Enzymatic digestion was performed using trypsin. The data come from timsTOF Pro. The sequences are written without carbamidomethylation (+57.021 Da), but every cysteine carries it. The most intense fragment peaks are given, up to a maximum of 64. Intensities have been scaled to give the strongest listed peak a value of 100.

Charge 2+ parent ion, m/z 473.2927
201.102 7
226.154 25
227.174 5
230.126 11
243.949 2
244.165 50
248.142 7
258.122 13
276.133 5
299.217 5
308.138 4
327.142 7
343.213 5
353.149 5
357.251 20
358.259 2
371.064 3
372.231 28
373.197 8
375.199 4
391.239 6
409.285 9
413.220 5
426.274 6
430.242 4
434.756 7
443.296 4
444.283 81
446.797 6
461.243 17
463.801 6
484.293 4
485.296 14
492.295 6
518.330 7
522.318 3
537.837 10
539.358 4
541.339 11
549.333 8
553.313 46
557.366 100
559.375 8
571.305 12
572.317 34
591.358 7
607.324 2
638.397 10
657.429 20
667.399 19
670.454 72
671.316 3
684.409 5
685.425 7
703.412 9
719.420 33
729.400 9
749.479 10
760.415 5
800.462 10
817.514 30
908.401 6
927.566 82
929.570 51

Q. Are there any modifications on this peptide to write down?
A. Modifications to report: none.

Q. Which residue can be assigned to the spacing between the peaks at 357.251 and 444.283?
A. Subtraction gives 87.032, which matches the residue mass of serine (S) (87.032).

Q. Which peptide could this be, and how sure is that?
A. QFLLSLPK (confidence 99%)

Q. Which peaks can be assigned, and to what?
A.
  557.366 y5
  444.283 y4
  670.454 y6
  244.165 y2
  572.317 b5-17
  817.514 y7
  226.154 y2-18
  357.251 y3
  258.122 b2-18
  248.142 a2
  426.274 y4-18
  684.409 b6-18
  227.174 internal-LL
  276.133 b2
  539.358 y5-18
  484.293 b4-18

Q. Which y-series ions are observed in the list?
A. y2, y3, y4, y5, y6 and y7.

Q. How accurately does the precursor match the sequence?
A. Calculation gives m/z 473.2920, hence an error of +1.4 ppm.

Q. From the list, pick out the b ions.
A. b2.